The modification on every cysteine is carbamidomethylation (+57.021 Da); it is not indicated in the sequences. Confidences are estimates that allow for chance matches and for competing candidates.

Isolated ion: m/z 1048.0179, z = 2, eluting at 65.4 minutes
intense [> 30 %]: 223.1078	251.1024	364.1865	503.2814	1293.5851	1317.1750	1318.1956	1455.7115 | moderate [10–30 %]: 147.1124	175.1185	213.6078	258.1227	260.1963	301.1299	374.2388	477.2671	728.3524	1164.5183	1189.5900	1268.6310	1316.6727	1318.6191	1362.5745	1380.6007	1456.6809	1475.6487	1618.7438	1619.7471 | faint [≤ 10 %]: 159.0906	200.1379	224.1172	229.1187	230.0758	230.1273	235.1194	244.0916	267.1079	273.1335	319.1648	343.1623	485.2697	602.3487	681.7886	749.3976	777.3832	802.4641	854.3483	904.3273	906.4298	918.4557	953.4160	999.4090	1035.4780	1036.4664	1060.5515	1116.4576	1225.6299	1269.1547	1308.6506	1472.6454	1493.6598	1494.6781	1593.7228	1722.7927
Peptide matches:
* SYLIYHEEEESLVENIK (99%)
PTMs: none
Chemical formula: C94H143N21O33
Precursor mass error: +2.6 ppm
Cleavages seen: 15 of 16
Observed mass: 2094.021 Da
Peak assignments: 364.1865 is b3 | 251.1024 is b2 | 223.1078 is a2 | 503.2814 is y4 | 1455.7115 is y12 | 1318.6191 is y11 | 1619.7471 is y13 isotope | 1475.6487 is b12-H2O | 1362.5745 is b11-H2O | 1380.6007 is b11 | 301.1299 is int. YH | 147.1124 is y1 | 1189.5900 is y10 | 260.1963 is y2 | 728.3524 is y12 2+ | 374.2388 is y3 | 1618.7438 is y13 | 1164.5183 is b9 | 477.2671 is b4 | 267.1079 is int. HE | 602.3487 is y5 | 906.4298 is b7 | 802.4641 is y7 | 1035.4780 is b8 | 777.3832 is b6 | 244.0916 is int. EN | 749.3976 is a6 | 1060.5515 is y9 | 343.1623 is int. VEN | 1493.6598 is b12 | 485.2697 is y4-H2O | 273.1335 is int. YH-CO | 229.1187 is int. VE | 681.7886 is b11-H2O 2+

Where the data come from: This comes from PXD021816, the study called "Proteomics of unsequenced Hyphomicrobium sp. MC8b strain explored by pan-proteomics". The material is from Hyphomicrobium sp. MC8b. Conditions of this sample: strain: MC8b; material: cells; medium: mineral minimal medium; time: exponential phase; genome: PRJEB40967. Digestion: trypsin. For these measurements the instrument was Q Exactive HF.